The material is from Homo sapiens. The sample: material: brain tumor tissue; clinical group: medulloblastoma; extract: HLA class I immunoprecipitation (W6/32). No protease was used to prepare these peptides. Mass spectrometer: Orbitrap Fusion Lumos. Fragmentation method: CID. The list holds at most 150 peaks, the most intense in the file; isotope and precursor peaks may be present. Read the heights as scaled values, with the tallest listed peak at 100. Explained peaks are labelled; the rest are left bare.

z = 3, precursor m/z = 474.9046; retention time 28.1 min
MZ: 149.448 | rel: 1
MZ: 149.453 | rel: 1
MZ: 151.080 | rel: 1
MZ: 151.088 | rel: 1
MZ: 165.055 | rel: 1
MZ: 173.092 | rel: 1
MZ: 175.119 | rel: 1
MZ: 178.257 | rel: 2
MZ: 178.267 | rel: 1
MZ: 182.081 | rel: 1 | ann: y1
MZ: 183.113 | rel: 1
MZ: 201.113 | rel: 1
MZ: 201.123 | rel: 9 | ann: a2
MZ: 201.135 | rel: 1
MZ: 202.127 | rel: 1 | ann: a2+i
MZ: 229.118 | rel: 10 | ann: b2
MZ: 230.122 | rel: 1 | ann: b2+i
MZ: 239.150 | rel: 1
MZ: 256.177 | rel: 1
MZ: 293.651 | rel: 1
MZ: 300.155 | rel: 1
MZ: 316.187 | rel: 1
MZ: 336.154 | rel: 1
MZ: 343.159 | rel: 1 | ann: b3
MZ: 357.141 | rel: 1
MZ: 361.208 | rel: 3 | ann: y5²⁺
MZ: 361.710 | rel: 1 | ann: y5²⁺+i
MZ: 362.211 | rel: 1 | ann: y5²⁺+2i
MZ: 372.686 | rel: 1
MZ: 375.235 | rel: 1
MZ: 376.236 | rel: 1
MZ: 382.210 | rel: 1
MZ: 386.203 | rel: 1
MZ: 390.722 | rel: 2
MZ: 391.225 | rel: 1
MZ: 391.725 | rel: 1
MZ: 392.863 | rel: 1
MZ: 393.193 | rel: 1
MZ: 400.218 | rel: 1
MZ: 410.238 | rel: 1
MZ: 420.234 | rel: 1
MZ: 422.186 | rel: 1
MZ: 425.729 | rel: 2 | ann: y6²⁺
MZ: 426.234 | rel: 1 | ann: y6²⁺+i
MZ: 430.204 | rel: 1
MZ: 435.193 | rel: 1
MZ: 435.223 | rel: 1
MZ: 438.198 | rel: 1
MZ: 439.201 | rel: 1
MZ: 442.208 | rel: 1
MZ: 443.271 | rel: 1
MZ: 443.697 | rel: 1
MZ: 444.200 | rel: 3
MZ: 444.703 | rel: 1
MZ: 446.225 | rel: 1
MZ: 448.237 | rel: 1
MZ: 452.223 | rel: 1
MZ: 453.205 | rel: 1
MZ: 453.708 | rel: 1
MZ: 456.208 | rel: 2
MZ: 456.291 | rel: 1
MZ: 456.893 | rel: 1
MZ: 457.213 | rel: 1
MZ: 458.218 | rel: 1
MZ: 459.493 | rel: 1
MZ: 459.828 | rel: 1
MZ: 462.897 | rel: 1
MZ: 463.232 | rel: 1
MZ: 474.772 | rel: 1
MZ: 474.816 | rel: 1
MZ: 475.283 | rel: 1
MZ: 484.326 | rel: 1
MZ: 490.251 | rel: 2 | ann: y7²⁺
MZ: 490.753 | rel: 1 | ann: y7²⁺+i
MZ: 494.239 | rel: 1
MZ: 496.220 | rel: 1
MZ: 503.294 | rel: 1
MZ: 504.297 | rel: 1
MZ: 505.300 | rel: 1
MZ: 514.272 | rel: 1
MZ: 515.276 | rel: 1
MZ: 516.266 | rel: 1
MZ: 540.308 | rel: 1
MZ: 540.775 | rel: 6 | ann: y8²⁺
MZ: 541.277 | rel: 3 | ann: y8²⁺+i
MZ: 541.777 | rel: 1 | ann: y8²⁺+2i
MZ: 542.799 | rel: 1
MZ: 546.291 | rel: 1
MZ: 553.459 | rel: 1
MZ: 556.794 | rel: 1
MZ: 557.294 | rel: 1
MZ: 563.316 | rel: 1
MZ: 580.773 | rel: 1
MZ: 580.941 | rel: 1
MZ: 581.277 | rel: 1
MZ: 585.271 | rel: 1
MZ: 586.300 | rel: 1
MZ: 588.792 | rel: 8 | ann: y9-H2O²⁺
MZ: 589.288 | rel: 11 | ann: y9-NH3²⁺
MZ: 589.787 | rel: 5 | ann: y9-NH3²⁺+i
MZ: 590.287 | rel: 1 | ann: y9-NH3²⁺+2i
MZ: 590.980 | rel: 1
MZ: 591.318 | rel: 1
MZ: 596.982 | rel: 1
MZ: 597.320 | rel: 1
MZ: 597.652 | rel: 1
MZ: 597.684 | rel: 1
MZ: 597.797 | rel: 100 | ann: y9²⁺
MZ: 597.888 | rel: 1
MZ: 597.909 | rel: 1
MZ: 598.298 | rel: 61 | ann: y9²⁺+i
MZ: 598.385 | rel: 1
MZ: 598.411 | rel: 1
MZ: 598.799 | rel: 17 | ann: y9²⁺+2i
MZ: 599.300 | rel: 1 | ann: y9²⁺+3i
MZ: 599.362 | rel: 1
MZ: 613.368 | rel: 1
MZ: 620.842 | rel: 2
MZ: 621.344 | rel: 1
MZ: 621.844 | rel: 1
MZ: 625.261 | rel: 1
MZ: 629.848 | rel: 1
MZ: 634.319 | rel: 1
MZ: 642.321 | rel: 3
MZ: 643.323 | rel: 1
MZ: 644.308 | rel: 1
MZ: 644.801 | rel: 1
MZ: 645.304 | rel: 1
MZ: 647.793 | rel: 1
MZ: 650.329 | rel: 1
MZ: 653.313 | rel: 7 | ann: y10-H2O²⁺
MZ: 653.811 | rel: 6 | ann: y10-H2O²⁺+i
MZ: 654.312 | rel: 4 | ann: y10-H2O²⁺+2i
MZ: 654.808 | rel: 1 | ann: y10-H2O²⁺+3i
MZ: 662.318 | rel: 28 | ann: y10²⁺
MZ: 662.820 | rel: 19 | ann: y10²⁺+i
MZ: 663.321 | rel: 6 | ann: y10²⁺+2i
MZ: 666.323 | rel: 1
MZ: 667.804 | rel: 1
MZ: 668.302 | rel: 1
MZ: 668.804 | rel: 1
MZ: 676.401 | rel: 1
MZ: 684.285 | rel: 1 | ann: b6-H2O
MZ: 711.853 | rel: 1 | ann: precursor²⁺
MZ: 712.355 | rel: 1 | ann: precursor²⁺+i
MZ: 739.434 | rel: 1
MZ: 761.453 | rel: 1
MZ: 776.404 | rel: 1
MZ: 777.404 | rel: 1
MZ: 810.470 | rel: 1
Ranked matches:
- VENTEENRRLY: confident
Mods: none
Chemical formula: C59H95N19O22
Intensity explained: 85%
Backbone bonds with an ion: 7 of 10
Source protein: Fructose-bisphosphate aldolase C (ALDOC, P09972)
Taxon: Homo sapiens
Precursor neutral mass: 1421.692 Da
Residues the ladder does not order: N7-L10
Likely also present: SNALSTVTR, charge 2, m/z 474.76; its peaks: 175.119 [y1], 375.235 [y3], 386.203 [b4], 563.316 [y5], 676.401 [y6]